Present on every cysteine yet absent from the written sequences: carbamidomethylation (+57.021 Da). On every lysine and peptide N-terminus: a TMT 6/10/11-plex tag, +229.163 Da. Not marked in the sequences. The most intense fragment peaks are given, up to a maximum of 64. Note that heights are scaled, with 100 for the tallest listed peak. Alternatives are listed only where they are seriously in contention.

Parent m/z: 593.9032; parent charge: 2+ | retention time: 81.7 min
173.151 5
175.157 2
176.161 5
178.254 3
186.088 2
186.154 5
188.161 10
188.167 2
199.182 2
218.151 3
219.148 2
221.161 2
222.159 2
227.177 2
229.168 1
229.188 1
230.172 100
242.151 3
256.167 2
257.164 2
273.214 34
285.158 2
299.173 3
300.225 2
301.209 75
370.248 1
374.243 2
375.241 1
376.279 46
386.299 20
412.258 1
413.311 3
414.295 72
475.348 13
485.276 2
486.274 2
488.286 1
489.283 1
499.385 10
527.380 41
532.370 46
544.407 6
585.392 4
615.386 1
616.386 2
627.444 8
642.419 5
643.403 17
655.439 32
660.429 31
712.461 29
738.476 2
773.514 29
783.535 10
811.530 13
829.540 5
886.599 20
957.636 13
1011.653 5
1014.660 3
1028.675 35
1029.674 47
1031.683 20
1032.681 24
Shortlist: {"ALLQGVK": "firm"}
Elemental formula: C49[13C]8H101N11[15N]2O13
Monoisotopic mass: 1185.7851 Da
Explained intensity: 75%
Protein: 1-(5-phosphoribosyl)-5-amino-4-imidazole-carboxylate (AIR) carboxylase (Dhaf_2912, B8FYL2)
Observed mass: 1185.792 Da
Order taken from the database: none
Peak annotations: 186.088 -> int(QG) | 199.182 -> int(LL-CO) | 227.177 -> int(LL) | 230.172 -> intact tag | 242.151 -> int(LQ) | 273.214 -> a1+ | 285.158 -> int(QGV) | 299.173 -> int(LQG) | 301.209 -> b1+ | 376.279 -> y1+ | 386.299 -> a2+ | 412.258 -> int(LLQG) | 414.295 -> b2+ | 475.348 -> y2+ | 499.385 -> a3+ | 527.380 -> b3+ | 532.370 -> y3+ | 585.392 -> precursor-NH3++ | 627.444 -> a4+ | 642.419 -> y4-H2O+ | 643.403 -> y4-NH3+ | 655.439 -> b4+ | 660.429 -> y4+ | 712.461 -> b5+ | 773.514 -> y5+ | 783.535 -> a6+ | 811.530 -> b6+ | 886.599 -> y6+

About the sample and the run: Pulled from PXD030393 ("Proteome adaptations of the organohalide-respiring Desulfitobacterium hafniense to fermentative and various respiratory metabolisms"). The origin of the sample is Desulfitobacterium hafniense DCB-2. Recorded for this sample: strain: DCB-2; material: cells; extract: OFF-Gel peptide fraction; fraction: 12. For digestion, trypsin was used. Run on Orbitrap Fusion Lumos, fragmented with HCD.